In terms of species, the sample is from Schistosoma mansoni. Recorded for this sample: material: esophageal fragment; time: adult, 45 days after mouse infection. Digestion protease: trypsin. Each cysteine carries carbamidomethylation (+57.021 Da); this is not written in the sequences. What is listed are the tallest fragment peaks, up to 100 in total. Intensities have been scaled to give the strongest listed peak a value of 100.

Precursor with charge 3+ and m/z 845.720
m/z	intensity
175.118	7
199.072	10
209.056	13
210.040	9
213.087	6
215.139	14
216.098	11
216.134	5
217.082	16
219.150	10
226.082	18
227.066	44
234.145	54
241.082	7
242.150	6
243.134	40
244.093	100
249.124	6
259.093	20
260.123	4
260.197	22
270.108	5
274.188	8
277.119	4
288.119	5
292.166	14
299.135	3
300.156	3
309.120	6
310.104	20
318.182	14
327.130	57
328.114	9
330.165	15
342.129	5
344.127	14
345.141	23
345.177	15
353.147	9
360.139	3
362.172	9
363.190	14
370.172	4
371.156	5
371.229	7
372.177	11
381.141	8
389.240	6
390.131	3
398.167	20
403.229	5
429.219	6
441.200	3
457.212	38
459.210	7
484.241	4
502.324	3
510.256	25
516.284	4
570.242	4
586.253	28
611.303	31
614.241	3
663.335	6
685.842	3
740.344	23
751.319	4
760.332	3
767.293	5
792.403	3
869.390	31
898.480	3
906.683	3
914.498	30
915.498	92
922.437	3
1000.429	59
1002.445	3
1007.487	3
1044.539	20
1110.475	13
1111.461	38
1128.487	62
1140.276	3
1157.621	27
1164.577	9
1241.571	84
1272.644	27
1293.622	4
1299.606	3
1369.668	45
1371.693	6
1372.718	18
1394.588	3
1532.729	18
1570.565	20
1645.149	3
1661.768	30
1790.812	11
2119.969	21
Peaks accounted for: y2 +SK = 234.145 | y3 +E = 363.190 | y4 +F = 510.256 | y5 +T = 611.303 | y6 +E = 740.344 | y7 +E = 869.390 | y8 +M = 1000.429 | y9 +Q = 1128.487 | y10 +I = 1241.571 | y11 +K = 1369.668 | y12 +Y = 1532.729 | y13 +E = 1661.768 | y14 +E = 1790.812 | y17 +SEL = 2119.969 | b2 +DQ = 244.093 | b3 +T = 345.141 | y2-18 = 216.134 | y3-18 = 345.177 | y9-18 = 1110.475 | y9-17 = 1111.461 | b2-18 = 226.082 | b2-17 = 227.066 | b3-18 = 327.130 | b3-17 = 328.114 | b4-18 = 398.167 | b6-18 = 614.241 | a2 = 216.098 | SE-18 internal = 199.072 | EL-28 internal = 215.139 | SE internal = 217.082 | EE-18 internal = 241.082 | IQ internal = 242.150 | EL internal = 243.134 | TF internal = 249.124 | EE internal = 259.093 | TAS internal = 260.123 | ASE-18 internal = 270.108 | FE internal = 277.119 | ASE internal = 288.119 | YK internal = 292.166 | SEL internal = 330.165 | EET-18 internal = 342.129 | EET internal = 360.139 | ELE internal = 372.177 | MEE internal = 390.131 | SELE internal = 459.210
Peptide candidates: {"DQTASELEEYKIQMEETFESK": 0.99}
Molecular formula: C108H167N25O43S; Matched intensity: 64%; Bonds covered: 16 of 20; Source protein: LTD domain-containing protein (A0A5K4FFR4); Protein positions: 269-289; Precursor neutral mass: 2534.138 Da; Stretches of unproven order: D1-Q2, S5-L7, S20-K21